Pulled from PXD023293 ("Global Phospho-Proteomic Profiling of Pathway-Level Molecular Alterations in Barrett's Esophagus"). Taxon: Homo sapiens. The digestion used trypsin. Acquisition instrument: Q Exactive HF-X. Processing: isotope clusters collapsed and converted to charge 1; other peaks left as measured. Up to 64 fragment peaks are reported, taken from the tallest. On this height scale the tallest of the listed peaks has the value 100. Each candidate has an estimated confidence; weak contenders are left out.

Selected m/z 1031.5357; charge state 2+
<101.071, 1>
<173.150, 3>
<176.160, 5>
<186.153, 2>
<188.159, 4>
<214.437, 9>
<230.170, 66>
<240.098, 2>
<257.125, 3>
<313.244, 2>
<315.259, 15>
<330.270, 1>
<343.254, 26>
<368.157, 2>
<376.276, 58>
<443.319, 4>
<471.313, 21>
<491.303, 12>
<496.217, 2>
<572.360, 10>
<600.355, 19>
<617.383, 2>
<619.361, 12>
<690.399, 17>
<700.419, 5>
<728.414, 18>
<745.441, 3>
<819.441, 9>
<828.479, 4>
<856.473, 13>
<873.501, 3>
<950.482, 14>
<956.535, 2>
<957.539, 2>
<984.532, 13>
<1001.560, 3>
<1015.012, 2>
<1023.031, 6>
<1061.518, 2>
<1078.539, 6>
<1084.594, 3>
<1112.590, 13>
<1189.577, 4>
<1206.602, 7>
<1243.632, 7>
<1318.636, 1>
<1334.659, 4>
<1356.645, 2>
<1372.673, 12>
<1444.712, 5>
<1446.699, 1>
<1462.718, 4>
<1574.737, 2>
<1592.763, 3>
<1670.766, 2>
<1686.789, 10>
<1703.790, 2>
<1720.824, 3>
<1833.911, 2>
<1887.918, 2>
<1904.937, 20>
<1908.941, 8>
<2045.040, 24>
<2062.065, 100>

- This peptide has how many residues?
  The peptide is 13 residues long.

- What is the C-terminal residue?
  Lysine, symbol K.

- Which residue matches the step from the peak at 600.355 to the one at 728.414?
  Gap of 128.059 observed, consistent with residue mass 128.059 for glutamine (Q).

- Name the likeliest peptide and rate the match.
  1. [TMT6plex]-LQEQQQQMEAQDK[TMT6plex]	99%

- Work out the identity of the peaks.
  [(376.276, "y1"), (491.303, "y2"), (619.361, "y3"), (690.399, "y4"), (819.441, "y5"), (950.482, "y6"), (1078.539, "y7"), (1206.602, "y8"), (1334.659, "y9"), (1462.718, "y10"), (343.254, "b1"), (471.313, "b2"), (600.355, "b3"), (728.414, "b4"), (856.473, "b5"), (984.532, "b6"), (1112.590, "b7"), (1243.632, "b8"), (1372.673, "b9"), (1686.789, "b12"), (1061.518, "y7-NH3"), (1189.577, "y8-NH3"), (1444.712, "y10-H2O"), (1574.737, "y11-NH3"), (315.259, "a1"), (443.319, "a2"), (572.360, "a3"), (700.419, "a4"), (828.479, "a5"), (956.535, "a6"), (1084.594, "a7"), (1023.031, "p-NH3++"), (2062.065, "p"), (257.125, "internal QQ"), (101.071, "imm Q"), (230.170, "tag ion")]

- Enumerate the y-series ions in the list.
  y1, y2, y3, y4, y5, y6, y7, y8, y9 and y10.

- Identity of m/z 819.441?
  The peak at m/z 819.441 is the ion y5, which here means the last 5 residues (EAQDK), charge 1+.